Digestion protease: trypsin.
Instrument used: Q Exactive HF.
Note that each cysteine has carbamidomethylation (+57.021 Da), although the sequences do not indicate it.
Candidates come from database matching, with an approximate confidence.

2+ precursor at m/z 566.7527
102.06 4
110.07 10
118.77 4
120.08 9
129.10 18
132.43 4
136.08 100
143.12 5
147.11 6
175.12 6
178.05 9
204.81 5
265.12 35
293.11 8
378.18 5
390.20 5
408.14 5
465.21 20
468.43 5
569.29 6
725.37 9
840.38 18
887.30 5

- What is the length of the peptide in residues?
  It contains 9 residues.

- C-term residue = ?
  Residue: lysine (K).

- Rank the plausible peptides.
  1) YEDFLSCAK (0.99)

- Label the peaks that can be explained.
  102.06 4 E immonium
110.07 10 unassigned
118.77 4 unassigned
120.08 9 F immonium
129.10 18 y1-H2O
132.43 4 unassigned
136.08 100 Y immonium
143.12 5 unassigned
147.11 6 y1
175.12 6 unassigned
178.05 9 unassigned
204.81 5 unassigned
265.12 35 a2
293.11 8 b2
378.18 5 y3
390.20 5 unassigned
408.14 5 b3
465.21 20 y4
468.43 5 unassigned
569.29 6 unassigned
725.37 9 y6
840.38 18 y7
887.30 5 unassigned

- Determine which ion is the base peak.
  Ion Y immonium is the peak at m/z 136.08: the immonium ion of tyrosine.

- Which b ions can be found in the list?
  b2 and b3.

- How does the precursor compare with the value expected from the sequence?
  The calculated m/z is 566.7526, so the error is +0.2 ppm.